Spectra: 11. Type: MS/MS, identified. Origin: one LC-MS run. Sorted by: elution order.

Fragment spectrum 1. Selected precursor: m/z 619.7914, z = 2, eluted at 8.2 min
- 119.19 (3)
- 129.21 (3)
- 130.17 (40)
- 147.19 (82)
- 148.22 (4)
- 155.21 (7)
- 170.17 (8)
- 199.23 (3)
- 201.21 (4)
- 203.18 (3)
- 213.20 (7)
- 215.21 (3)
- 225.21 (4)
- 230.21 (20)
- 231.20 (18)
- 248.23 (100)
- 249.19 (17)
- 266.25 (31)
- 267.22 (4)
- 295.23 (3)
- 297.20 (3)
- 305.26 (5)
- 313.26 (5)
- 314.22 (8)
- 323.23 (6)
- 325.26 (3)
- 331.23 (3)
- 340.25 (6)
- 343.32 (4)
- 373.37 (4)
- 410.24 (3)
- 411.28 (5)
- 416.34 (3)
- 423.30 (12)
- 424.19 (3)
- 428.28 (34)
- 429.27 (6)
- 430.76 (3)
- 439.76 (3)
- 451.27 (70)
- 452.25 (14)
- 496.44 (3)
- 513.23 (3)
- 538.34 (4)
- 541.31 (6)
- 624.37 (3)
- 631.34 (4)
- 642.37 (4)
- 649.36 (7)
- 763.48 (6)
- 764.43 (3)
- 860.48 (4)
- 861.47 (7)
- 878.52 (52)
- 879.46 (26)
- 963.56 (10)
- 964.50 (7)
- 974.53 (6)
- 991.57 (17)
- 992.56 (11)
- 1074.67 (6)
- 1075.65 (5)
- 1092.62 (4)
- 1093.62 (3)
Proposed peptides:
  HQGQPTNDITQ, 0.99
PTMs: none; Order not fixed by the main ion series: H1-Q2, P5-T6
Annotation:
129.21: y1-H2O
130.17: y1-NH3
147.19: y1
230.21: y2-H2O
248.23: y2
266.25: b2
295.23: a3
305.26: b3-H2O
323.23: b3
343.32: y3-H2O
423.30: a4
451.27: b4
452.25: b4 isotope
631.34: b6-H2O
649.36: b6
763.48: b7
764.43: b7 isotope
860.48: b8-H2O
861.47: b8-NH3
878.52: b8
879.46: b8 isotope
963.56: a9
974.53: b9-NH3
991.57: b9
992.56: b9 isotope
1074.67: b10-H2O
1092.62: b10
1093.62: b10 isotope

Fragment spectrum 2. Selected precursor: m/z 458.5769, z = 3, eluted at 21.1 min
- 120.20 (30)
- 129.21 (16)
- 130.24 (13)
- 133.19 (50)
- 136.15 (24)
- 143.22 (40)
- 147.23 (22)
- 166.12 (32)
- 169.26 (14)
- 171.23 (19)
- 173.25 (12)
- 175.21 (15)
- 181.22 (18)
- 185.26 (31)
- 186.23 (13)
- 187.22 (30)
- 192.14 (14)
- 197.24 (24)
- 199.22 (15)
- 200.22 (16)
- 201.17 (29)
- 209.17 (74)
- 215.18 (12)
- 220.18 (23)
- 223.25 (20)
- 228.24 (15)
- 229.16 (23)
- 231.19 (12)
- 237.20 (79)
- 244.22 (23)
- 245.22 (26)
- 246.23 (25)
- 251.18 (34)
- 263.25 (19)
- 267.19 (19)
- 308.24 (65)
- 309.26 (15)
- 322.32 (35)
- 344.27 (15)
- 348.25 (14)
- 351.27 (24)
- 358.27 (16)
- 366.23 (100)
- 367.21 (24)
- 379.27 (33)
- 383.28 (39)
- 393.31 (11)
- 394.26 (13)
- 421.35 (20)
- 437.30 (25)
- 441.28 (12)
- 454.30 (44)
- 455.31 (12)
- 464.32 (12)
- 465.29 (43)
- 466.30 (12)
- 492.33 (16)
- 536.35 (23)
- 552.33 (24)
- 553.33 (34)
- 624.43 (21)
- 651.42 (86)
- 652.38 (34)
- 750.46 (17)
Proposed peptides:
  VHEVADVAVAHLN, 0.99
PTMs: none; Order not fixed by the main ion series: V1-H2
Annotation:
133.19: y1
209.17: a2
228.24: y2-H2O
229.16: y2-NH3
237.20: b2
246.23: y2
348.25: b3-H2O
366.23: b3
367.21: b3 isotope
383.28: y3
437.30: y4-NH3 or a4
454.30: y4
465.29: b4
466.30: b4 isotope
536.35: b5
553.33: y5
624.43: y6
651.42: b6
652.38: b6 isotope
750.46: b7

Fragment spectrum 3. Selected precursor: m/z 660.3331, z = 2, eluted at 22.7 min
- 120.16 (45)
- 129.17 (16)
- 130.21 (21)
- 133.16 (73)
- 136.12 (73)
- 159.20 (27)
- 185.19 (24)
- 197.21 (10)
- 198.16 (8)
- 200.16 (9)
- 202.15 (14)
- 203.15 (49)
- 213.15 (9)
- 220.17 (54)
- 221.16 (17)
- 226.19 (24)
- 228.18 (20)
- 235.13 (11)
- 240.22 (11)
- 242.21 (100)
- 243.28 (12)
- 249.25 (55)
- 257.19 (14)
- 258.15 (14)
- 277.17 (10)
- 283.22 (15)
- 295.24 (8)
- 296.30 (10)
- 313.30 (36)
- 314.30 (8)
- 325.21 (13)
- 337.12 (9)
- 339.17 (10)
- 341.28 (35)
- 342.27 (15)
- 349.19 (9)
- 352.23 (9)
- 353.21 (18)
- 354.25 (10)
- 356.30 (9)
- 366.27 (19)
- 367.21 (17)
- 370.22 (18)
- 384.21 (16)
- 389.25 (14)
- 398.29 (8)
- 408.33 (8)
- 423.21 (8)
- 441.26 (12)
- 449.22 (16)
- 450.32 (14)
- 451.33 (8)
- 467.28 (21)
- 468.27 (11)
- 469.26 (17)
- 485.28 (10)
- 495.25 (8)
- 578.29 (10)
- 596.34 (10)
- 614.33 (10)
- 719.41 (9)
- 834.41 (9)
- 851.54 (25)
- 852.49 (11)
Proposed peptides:
  AGLVQPQGTTFSN, 0.99
PTMs: none; Order not fixed by the main ion series: A1-G2, P6-T9
Annotation:
120.16: immonium F
129.17: b2
133.16: y1
202.15: y2-H2O
203.15: y2-NH3
220.17: y2
242.21: b3
313.30: a4
341.28: b4
349.19: y3-H2O
367.21: y3
441.26: a5
468.27: y4
469.26: b5
851.54: y8

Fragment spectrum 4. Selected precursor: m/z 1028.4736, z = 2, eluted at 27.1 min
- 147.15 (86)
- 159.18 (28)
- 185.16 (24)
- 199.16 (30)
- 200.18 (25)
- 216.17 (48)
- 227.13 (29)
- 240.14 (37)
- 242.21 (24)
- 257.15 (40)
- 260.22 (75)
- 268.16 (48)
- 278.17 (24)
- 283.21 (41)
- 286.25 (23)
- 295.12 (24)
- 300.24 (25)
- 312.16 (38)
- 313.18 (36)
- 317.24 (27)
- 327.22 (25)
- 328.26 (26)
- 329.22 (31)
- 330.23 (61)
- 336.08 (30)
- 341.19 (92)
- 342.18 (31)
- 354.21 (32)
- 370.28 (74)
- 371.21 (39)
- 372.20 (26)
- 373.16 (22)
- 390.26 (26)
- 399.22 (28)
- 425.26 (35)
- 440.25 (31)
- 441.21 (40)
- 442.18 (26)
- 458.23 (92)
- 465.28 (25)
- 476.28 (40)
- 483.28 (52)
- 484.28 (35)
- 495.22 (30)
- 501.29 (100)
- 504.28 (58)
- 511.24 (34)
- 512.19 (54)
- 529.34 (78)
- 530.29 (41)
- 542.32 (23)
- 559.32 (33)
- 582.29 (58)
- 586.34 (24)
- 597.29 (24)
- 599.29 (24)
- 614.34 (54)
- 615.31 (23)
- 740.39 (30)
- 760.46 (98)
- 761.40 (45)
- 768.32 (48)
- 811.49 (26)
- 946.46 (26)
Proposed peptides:
  NSQQAPGQSPDWPSTSQIQ, 0.90
PTMs: none; Order not fixed by the main ion series: N1-Q3, P6-Q8, S9-D11, P13-Q17
Annotation:
147.15: y1
159.18: immonium W
185.16: b2-NH3
242.21: y2-H2O
260.22: y2
312.16: b3-H2O
330.23: b3
370.28: y3-H2O
440.25: b4-H2O
441.21: b4-NH3
458.23: b4
529.34: b5
760.46: y7
761.40: y7 isotope
811.49: b8
946.46: y8

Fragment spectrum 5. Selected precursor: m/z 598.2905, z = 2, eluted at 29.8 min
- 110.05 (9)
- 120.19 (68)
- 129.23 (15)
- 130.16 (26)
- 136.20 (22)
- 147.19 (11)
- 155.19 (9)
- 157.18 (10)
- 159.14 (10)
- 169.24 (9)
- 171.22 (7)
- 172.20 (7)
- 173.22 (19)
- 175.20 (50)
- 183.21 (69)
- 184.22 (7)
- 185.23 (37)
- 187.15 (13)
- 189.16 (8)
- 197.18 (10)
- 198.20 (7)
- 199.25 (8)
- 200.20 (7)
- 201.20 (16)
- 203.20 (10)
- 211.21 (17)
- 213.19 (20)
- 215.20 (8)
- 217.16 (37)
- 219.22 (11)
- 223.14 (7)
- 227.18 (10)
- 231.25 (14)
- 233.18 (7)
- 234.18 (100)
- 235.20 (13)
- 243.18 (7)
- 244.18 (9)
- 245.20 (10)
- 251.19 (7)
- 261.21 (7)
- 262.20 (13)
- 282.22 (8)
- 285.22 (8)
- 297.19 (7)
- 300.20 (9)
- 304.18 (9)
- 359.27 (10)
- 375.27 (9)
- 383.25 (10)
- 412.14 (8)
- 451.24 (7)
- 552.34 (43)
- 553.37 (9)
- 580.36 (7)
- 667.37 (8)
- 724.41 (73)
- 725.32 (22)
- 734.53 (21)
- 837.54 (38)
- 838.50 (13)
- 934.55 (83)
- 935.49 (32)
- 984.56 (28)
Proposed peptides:
  NFPIGDTFER, 0.99
PTMs: none; Order not fixed by the main ion series: N1-F2
Annotation:
120.19: immonium F
157.18: y1-H2O
175.20: y1
234.18: a2
244.18: b2-H2O
245.20: b2-NH3
262.20: b2
304.18: y2
359.27: b3
451.24: y3
552.34: y4
553.37: y4 isotope
667.37: y5
724.41: y6
725.32: y6 isotope
837.54: y7
838.50: y7 isotope
934.55: y8
935.49: y8 isotope

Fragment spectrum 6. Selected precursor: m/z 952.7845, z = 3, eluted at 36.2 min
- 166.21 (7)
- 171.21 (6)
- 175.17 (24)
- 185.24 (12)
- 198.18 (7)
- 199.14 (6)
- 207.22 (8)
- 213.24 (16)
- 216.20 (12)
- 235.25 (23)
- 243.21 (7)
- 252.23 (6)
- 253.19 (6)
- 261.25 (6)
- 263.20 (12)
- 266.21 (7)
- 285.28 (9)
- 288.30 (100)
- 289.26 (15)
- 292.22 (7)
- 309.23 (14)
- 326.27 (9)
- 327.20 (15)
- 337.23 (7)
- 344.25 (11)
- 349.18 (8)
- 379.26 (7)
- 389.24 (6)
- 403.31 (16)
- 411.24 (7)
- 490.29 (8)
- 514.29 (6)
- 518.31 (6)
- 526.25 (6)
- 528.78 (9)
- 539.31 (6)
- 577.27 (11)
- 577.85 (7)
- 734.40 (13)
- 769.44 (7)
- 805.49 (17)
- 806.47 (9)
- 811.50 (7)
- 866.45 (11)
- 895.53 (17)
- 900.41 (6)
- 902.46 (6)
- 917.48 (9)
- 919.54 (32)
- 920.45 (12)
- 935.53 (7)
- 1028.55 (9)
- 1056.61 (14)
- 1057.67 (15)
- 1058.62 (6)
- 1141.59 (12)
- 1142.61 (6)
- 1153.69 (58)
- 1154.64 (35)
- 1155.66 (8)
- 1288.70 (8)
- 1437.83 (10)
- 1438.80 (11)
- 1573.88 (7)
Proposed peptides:
  QSQYSDAHQLFLGNLPHNASEDDLR picked at isotope +1, 0.98
PTMs: none; Order not fixed by the main ion series: Q1-S2, Y4-H8, Q9-L12, G13-L15, S20-E21
Annotation:
175.17: y1
198.18: b2-H2O
216.20: b2
288.30: y2
326.27: b3-H2O
327.20: b3-NH3
344.25: b3
403.31: y3
490.29: b4-NH3
518.31: y4
528.78: y9++
577.27: b5-NH3 or y10++
734.40: y6
805.49: y7
806.47: y7 isotope
902.46: y8-NH3
917.48: b8
919.54: y8
920.45: y8 isotope
1028.55: b9-NH3
1056.61: y9
1141.59: b10-NH3
1142.61: b10-NH3 isotope
1153.69: y10
1154.64: y10 isotope
1288.70: b11-NH3
1437.83: y13
1438.80: y13 isotope

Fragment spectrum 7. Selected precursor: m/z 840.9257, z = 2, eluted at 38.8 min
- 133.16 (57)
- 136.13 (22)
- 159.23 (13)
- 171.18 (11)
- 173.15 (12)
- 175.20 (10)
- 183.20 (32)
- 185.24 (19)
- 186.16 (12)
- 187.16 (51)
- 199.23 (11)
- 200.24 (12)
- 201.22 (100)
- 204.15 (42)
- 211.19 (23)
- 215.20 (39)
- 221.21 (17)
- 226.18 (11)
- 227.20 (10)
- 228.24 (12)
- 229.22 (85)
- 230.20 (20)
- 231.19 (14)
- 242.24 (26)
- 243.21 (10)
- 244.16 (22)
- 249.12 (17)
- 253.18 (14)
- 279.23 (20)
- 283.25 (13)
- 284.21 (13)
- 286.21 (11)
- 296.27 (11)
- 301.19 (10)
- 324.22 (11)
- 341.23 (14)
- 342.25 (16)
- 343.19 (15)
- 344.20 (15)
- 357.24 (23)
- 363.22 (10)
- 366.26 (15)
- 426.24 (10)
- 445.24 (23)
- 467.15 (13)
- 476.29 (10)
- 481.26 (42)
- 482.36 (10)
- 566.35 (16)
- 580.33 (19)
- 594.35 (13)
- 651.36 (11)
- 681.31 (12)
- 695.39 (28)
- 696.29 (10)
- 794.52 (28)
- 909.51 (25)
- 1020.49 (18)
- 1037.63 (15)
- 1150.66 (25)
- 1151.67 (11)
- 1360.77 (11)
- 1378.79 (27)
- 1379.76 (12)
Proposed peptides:
  EVIQDVTLHDLDVAN, 0.90
PTMs: none; Order not fixed by the main ion series: E1-V2, Q4-D10, L11-D12
Annotation:
133.16: y1
187.16: y2-NH3
201.22: a2
204.15: y2
211.19: b2-H2O
229.22: b2
286.21: y3-NH3
324.22: b3-H2O
342.25: b3
1150.66: b10
1151.67: b10 isotope
1360.77: b12-H2O
1378.79: b12
1379.76: b12 isotope

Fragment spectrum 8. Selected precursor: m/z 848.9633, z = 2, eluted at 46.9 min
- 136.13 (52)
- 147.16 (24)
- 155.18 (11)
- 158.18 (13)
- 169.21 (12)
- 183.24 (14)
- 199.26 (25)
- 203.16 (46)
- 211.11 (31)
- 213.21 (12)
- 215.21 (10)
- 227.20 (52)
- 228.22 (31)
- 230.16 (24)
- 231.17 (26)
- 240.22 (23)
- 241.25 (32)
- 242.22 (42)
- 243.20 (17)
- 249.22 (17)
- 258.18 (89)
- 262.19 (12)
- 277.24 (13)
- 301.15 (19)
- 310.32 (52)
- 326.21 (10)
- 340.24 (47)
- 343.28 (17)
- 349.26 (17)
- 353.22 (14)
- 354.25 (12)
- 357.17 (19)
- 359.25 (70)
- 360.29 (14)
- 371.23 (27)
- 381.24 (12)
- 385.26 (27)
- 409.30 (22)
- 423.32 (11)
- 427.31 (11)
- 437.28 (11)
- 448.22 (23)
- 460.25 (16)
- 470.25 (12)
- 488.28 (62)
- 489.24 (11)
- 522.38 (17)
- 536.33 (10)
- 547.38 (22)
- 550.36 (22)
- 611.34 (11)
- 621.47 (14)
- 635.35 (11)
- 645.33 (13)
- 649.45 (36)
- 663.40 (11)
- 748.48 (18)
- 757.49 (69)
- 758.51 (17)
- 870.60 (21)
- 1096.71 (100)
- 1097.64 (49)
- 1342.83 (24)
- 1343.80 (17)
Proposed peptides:
  MVQEIPELPLVVSDK, 0.99
PTMs: none; Order not fixed by the main ion series: M1-V2, P6-E7, P9-L10
Annotation:
147.16: y1
203.16: a2
213.21: b2-H2O
231.17: b2
262.19: y2
349.26: y3
359.25: b3
360.29: b3 isotope
448.22: y4
460.25: a4
470.25: b4-H2O
488.28: b4
489.24: b4 isotope
547.38: y5
757.49: y7
758.51: y7 isotope
870.60: y8
1096.71: y10
1097.64: y10 isotope

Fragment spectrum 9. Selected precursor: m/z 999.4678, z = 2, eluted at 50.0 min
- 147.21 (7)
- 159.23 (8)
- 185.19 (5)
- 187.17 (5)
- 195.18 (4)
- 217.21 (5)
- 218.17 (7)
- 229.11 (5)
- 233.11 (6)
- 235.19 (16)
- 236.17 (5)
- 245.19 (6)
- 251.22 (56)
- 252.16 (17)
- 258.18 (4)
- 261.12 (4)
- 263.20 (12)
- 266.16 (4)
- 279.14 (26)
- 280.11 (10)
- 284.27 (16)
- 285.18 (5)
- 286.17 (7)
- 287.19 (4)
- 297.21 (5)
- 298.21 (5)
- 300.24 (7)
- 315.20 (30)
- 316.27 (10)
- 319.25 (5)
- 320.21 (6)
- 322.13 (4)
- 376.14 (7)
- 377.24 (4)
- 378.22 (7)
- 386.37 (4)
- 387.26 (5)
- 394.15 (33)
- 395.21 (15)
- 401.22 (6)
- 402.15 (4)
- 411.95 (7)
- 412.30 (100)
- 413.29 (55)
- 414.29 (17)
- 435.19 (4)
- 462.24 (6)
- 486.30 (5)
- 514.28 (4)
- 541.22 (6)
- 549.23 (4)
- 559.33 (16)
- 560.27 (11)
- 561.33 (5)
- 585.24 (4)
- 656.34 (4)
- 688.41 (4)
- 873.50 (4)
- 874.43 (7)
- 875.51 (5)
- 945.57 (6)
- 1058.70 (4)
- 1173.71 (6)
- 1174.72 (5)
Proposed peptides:
  DYDFDGIDLAWQFPPAK, 0.99
PTMs: none; Order not fixed by the main ion series: D1-Y2, G6-A10, W11-Q12
Annotation:
147.21: y1
159.23: immonium W
218.17: y2
251.22: a2
261.12: b2-H2O
279.14: b2
297.21: y3-H2O
298.21: y3-NH3
315.20: y3
376.14: b3-H2O
394.15: b3
412.30: y4
541.22: b4
559.33: y5
656.34: b5
873.50: y7

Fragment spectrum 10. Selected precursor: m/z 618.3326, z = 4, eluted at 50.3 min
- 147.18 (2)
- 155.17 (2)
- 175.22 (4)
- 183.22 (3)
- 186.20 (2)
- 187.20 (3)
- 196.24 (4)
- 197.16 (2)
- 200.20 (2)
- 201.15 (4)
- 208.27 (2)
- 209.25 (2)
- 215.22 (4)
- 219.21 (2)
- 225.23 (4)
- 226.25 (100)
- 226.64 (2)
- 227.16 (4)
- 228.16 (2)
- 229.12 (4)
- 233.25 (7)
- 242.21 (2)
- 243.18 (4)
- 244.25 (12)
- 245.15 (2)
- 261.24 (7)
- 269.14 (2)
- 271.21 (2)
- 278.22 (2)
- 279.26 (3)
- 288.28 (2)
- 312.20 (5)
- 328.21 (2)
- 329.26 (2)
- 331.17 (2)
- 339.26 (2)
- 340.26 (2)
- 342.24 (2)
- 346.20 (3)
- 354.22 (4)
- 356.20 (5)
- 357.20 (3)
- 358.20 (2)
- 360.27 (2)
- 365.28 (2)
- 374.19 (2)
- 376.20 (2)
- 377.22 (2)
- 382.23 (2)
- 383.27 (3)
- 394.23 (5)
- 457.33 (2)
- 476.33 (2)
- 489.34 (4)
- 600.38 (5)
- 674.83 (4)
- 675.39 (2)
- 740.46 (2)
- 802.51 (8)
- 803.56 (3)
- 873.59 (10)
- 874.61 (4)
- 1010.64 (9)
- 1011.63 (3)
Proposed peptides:
  LFVELDQFIQNLHAGENTIIR, 0.90
PTMs: none; Order not fixed by the main ion series: L1-F2, L5-L12, G15-I19
Annotation:
175.22: y1
233.25: a2
243.18: b2-H2O
244.25: b2-NH3
261.24: b2
288.28: y2
360.27: b3
489.34: b4
802.51: y7
803.56: y7 isotope
873.59: y8
874.61: y8 isotope
1010.64: y9
1011.63: y9 isotope

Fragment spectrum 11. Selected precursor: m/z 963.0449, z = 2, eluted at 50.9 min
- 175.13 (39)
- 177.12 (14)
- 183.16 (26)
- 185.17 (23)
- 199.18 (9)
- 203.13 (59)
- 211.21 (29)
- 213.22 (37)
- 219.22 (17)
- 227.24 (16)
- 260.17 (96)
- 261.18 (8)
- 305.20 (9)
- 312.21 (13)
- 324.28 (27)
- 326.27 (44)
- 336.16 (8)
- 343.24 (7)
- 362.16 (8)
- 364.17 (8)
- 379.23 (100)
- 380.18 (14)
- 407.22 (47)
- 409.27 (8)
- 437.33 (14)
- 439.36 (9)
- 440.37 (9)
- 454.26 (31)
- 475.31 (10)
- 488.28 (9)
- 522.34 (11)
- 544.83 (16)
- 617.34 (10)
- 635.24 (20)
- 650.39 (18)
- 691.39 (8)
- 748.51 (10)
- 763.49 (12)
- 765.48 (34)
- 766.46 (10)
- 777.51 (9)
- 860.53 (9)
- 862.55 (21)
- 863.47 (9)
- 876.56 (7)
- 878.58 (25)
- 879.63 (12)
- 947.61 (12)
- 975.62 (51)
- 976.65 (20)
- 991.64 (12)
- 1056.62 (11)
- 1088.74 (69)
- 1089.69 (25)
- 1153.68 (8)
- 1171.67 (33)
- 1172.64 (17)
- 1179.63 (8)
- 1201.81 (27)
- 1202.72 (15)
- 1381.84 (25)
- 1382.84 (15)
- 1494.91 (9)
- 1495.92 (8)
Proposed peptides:
  AMGFPLDKPVDPLLLVLS, 0.99
PTMs: none; Order not fixed by the main ion series: A1-M2, P5-L6, D7-K8, P9-V10, P12-L13, L15-V16, L17-S18
Annotation:
175.13: a2
185.17: b2-H2O
203.13: b2
219.22: y2
260.17: b3
379.23: a4
407.22: b4
617.34: b6
691.39: b13++
860.53: b8
1056.62: b10
1153.68: b11-H2O
1171.67: b11
1172.64: b11 isotope
1381.84: b13
1382.84: b13 isotope
1494.91: b14
1495.92: b14 isotope

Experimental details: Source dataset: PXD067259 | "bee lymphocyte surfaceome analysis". Organism(s): Apis mellifera. Recorded for this sample: material: hemocytes; extract: cell-surface tryptic shaving peptides. For digestion, trypsin was used. The measurements used Orbitrap Exploris 240 as the mass spectrometer and HCD for fragmentation. Fragments were measured at unit resolution, so match them within 0.5 m/z.